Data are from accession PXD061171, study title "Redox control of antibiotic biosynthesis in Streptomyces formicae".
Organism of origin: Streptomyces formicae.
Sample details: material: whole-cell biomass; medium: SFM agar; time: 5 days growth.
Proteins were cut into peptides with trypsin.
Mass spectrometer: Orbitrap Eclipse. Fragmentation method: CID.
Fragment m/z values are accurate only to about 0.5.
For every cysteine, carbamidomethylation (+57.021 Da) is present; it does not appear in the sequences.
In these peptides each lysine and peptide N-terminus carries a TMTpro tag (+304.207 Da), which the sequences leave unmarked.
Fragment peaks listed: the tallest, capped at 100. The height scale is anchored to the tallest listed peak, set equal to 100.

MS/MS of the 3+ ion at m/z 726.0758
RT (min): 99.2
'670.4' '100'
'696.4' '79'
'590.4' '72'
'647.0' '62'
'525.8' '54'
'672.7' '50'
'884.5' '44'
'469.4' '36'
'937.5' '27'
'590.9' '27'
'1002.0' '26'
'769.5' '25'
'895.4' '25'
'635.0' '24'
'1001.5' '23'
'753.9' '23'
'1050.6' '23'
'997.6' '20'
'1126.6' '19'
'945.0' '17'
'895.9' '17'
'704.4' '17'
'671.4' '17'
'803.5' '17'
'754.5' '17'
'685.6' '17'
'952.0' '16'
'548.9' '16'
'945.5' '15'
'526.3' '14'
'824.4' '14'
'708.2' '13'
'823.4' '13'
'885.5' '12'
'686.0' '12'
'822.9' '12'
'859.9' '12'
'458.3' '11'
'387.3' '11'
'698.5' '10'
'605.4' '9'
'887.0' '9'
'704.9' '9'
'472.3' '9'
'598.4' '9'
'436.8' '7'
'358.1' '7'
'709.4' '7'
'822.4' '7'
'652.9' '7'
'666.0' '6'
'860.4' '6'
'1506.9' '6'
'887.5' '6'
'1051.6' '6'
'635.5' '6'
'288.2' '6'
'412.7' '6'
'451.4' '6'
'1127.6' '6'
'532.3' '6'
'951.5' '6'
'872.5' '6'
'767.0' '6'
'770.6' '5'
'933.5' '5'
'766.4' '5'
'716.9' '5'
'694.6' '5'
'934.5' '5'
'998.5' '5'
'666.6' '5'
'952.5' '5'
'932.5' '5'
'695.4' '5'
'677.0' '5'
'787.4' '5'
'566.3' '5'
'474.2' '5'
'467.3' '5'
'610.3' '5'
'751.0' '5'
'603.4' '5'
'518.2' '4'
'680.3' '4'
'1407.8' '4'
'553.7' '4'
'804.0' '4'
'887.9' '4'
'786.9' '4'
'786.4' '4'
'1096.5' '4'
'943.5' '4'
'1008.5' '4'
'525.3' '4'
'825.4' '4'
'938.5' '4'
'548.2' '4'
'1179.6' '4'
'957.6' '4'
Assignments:
469.4	b5^2
474.2	y4
525.8	b6^2
590.4	b7^2
647.0	b8^2
670.4	y6
671.4	y6 13C
677.0	y12^2
696.4	b3
704.4	b9^2
753.9	b10^2
769.5	y7
770.6	y7 13C
824.4	b4
825.4	b4 13C
884.5	y8
885.5	y8 13C
937.5	b5
938.5	b5 13C
952.0	b14^2
997.6	y9
998.5	y9 13C
1002.0	b15^2
1050.6	b6
1051.6	b6 13C
1126.6	y10
1127.6	y10 13C
1179.6	b7
1407.8	b9
1506.9	b10
Best candidate: YVEQLIELDVPVEAVR - near certain, 99%
Precursor error: -2.6 ppm
Bond coverage: 11 of 15
Protein match: Transcriptional regulator, DeoR family (KY5_6161, A0A291QHI3)
Species: Streptomyces formicae
Residues the ladder does not order: Y1-E3, P11-V12, E13-A14